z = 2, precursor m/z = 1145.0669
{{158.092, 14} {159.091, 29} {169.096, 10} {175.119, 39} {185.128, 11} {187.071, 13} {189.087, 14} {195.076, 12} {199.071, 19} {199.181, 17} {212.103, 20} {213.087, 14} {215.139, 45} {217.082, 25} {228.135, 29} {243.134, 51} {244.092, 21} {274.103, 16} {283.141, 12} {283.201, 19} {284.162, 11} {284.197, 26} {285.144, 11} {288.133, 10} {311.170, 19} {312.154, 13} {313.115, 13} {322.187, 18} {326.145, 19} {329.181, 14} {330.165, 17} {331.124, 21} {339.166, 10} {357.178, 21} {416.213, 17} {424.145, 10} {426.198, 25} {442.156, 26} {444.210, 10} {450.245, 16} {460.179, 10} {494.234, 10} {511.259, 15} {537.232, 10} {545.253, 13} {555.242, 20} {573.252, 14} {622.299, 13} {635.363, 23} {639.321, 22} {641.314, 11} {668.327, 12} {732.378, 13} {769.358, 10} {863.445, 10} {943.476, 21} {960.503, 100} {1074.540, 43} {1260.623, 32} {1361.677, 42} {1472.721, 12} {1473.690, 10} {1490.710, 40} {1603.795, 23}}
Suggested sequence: IESEGGLIETWNPNNK(cam)QFR [very likely, 90%]
Explained intensity: 75%
Bond coverage: 14 of 18
Observed mass: 2288.119 Da
Order not fixed by the main ion series: I1-E2, E4-G6
Assigned peaks: 960.503 y7, 243.134 b2, 215.139 a2, 1074.540 y8, 1361.677 y10, 1490.710 y11, 175.119 y1, 1260.623 y9, 159.091 imm W, 228.135 int(GGL), 284.197 int(GLI), 217.082 int(ES), 1603.795 y12, 635.363 y4, 639.321 int(PNNK(cam)Q), 244.092 int(EGG), 331.124 int(SEGG), 943.476 y7-17, 357.178 int(EGGL), 555.242 b6-18, 212.103 int(NP), 326.145 int(NPN), 199.071 int(ES-18), 322.187 y2, 330.165 b3, 274.103 int(SEG), 450.245 y3, 511.259 int(PNNK(cam)), 158.092 y1-17, 189.087 int(ES-28), 573.252 b6, 545.253 a6, 312.154 b3-18, 187.071 int(EG), 732.378 y5-17, 622.299 y9-17^2, 668.327 b7-18, 863.445 y6, 1473.690 y11-17, 288.133 int(TW)

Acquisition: Digestion of the proteins employed trypsin. Dissociation method: HCD.